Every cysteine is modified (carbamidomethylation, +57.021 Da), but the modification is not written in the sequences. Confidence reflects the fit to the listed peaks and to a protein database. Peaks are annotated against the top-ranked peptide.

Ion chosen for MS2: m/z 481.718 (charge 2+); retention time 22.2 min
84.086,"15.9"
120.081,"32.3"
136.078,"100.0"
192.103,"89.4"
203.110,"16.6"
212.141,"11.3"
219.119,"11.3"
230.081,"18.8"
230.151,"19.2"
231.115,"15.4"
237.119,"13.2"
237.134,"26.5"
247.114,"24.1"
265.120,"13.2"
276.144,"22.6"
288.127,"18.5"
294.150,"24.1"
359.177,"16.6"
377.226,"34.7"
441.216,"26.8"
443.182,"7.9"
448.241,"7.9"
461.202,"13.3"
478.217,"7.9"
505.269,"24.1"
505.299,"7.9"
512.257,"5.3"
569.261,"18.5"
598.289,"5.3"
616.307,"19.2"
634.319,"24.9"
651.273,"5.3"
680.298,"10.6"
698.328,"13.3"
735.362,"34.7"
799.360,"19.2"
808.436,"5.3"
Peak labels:
y2 +M[Oxidation]K: 294.150
y3 +F: 441.216
y4 +A: 512.257
y6 +EG: 698.328
y7 +T: 799.360
b2 +YT: 265.120
y2-CH4SO: 230.151
y6-H2O: 680.298
b2-H2O: 247.114
b6-H2O: 651.273
a2: 237.119
imm. F: 120.081
imm. Y: 136.078
Best hit: YTEGAFM[Oxidation]K
Certainty: high
Modified residues: oxidation on M7; Molecular formula: C43H63N9O14S; Precursor neutral mass: 961.421 Da; Order not shown by the fragments: E3-G4, M7-K8

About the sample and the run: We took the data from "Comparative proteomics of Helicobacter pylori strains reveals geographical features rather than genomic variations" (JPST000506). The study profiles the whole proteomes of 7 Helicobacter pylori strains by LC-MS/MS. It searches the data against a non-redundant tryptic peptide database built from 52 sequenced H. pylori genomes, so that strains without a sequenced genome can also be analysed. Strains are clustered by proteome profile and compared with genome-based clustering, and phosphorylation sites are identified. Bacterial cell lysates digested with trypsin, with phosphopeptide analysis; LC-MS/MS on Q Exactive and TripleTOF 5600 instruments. The sample: organism: Helicobacter pylori. Peptides were generated by digestion with trypsin.